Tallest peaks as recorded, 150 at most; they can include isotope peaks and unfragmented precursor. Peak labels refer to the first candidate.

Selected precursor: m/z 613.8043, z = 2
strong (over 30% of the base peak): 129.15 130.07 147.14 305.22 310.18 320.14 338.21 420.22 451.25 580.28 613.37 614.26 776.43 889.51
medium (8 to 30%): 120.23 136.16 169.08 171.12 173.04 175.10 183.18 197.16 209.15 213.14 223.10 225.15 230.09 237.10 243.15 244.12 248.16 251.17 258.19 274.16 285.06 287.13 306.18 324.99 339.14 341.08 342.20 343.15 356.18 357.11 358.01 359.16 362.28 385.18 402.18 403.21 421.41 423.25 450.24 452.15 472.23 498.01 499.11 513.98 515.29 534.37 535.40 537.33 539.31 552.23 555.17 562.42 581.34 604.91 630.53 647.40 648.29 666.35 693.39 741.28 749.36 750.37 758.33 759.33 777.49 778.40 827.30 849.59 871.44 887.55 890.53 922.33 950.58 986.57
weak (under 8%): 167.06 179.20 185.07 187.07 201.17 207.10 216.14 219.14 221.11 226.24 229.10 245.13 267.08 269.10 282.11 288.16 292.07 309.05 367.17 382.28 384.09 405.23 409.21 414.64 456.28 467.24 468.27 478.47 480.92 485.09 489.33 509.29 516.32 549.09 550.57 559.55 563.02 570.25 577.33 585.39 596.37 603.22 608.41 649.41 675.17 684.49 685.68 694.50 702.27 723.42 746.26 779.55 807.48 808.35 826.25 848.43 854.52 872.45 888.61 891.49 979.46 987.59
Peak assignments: none made
Match: unassigned

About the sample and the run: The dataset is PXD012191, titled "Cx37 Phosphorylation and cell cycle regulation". The analysed material came from Mus musculus. The sample: strain: iRin37-WT (rat insulinoma cell line); material: cells, immunoprecipitated Cx37 gel band; genotype: doxycycline-inducible wild type Cx37; time: 24 h doxycycline induction; extract: Cx37 immunoprecipitation, in-gel trypsin digest. Mass spectrometer: Orbitrap Fusion Lumos. Expect fragment mass errors of up to 0.5 m/z.